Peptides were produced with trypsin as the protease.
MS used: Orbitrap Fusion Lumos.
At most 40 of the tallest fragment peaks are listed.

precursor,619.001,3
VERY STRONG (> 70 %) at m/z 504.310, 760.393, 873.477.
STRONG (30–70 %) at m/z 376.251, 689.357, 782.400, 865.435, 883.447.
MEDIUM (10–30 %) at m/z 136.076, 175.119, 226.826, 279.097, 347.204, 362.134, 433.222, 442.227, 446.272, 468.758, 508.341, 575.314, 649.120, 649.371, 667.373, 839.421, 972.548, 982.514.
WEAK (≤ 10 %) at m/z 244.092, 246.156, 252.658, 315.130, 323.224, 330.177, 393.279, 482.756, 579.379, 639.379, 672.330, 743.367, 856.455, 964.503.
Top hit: [TMTpro]-AQYDTVLANEVTAR
Match confidence: 99%
PTMs: a TMTpro tag on the N-terminus
Formula: C74[13C]7H132N20[15N]2O27
Explained intensity: 81%
Backbone bonds with an ion: 13 of 13
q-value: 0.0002
Measured neutral mass: 1853.981 Da
Stretches of unproven order: none
Ion assignments:
- 136.076: imm. Y
- 175.119: y1+
- 244.092: int NE
- 246.156: y2+
- 279.097: int YD
- 315.130: int ANE
- 330.177: y3-NH3+
- 347.204: y3+
- 376.251: b1+
- 446.272: y4+
- 504.310: b2+
- 575.314: y5+
- 639.379: a3+
- 667.373: b3+
- 672.330: y6-NH3+
- 689.357: y6+
- 743.367: y7-NH3+
- 760.393: y7+
- 782.400: b4+
- 856.455: y8-NH3+
- 865.435: b5-H2O+
- 873.477: y8+
- 883.447: b5+
- 964.503: b6-H2O+
- 972.548: y9+
- 982.514: b6+